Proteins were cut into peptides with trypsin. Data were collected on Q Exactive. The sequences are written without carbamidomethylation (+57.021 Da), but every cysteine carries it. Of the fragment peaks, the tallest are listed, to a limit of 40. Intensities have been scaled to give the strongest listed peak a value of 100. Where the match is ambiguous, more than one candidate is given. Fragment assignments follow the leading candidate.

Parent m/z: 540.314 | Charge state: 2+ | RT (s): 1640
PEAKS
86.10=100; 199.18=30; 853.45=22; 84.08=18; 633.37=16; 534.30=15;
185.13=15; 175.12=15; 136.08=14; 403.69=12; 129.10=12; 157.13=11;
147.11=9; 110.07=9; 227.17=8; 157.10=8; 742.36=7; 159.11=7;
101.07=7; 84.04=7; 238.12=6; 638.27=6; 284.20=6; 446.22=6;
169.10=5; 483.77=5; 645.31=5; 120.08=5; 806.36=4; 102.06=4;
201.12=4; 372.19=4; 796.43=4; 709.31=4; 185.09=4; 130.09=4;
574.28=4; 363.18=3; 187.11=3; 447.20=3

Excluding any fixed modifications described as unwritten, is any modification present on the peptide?
No.

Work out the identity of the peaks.
175.12	y1
534.30	y5
796.43	y7
853.45	y8
483.77	y9^2
227.17	b2
284.20	b3
199.18	a2
159.11	int VS-28
169.10	int VS-18
187.11	int VS
84.08	Imm-K-17
86.10	Imm-L/I
136.08	Imm-Y

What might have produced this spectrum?
  ILGYVSSGKR (prob. 0.99)